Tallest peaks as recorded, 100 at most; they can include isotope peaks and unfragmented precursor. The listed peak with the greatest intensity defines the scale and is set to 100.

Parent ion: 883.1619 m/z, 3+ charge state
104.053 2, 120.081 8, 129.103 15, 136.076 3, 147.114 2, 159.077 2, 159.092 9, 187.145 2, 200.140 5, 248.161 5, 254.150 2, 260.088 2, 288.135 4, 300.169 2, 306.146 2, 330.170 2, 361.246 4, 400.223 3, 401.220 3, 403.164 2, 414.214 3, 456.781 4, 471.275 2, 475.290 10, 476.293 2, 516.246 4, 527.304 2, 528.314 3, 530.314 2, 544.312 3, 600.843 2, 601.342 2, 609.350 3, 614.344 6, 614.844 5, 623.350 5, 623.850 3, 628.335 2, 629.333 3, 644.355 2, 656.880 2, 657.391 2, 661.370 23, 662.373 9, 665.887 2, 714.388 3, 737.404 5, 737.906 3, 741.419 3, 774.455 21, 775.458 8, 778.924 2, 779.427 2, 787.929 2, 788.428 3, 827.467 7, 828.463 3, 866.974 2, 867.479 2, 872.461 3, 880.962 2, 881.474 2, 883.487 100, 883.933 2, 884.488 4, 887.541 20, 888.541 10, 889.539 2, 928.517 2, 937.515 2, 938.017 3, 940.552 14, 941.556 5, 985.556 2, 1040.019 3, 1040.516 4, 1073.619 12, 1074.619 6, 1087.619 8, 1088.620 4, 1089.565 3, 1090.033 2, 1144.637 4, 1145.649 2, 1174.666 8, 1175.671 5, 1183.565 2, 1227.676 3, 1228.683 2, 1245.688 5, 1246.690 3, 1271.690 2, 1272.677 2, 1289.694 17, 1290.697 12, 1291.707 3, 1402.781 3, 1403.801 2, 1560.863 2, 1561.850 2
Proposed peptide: AKAEKGELLFGTIDTWLIWNLTK (prob. 0.99)
Calculated mass: 2646.4421 Da; Precursor mass error: +8.2 ppm; Intensity explained: 67%; Bond coverage: 19 of 22; Protein: Glycerol kinase (glpK, Q726H4); Order taken from the database: A1-K2, A3-E4, G6-E7
Matched peaks: 661.370 y5, 774.455 y6, 887.541 y7, 1289.694 y10, 129.103 y1-H2O, 940.552 b9, 1073.619 y8, 1290.697 y10 isotope, 475.290 y4, 888.541 y7 isotope, 662.373 y5 isotope, 159.092 immonium W, 120.081 immonium F, 1174.666 y9, 1087.619 b10, 775.458 y6 isotope, 827.467 b8, 614.344 b12-H2O++, 1074.619 y8 isotope, 737.404 b14++, 248.161 y2, 200.140 b2, 941.556 b9 isotope, 614.844 b12-H2O++ isotope, 1245.688 b12, 1175.671 y9 isotope, 623.350 b12++, 1088.620 b10 isotope, 516.246 int(IDTW), 1144.637 b11, 288.135 int(TW), 361.246 y3, 714.388 b7, 400.223 b4, 872.461 b16-NH3++, 414.214 int(IWN), 1246.690 b12 isotope, 1291.707 y10 2nd isotope, 1402.781 y11, 528.314 b5, 1227.676 b12-H2O, 828.463 b8 isotope, 623.850 b12++ isotope, 401.220 int(TWL), 544.312 b10++, 737.906 b14++ isotope, 788.428 b15++ isotope, 938.017 b17++ isotope, 787.929 b15++, 147.114 y1, 1271.690 y10-H2O, 880.962 b16++, 937.515 b17++, 1272.677 y10-NH3, 1228.683 b12-H2O isotope, 254.150 b3-NH3, 889.539 y7 2nd isotope, 779.427 b15-H2O++ isotope, 403.164 int(DTW), 527.304 int(LIWN), 1145.649 b11 isotope, 306.146 int(FGT), 778.924 b15-H2O++, 330.170 int(TID), 159.077 int(GT), 476.293 y4 isotope

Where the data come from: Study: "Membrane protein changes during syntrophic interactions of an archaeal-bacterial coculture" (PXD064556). Species in the dataset: Nitratidesulfovibrio vulgaris str. Hildenborough and Methanococcus maripaludis S2. Sample conditions: material: whole cells; medium: CCMA medium, anaerobic, 37 °C; time: stationary phase. The sample was digested using trypsin. Mass spectrometer Orbitrap Exploris 480, fragmentation HCD.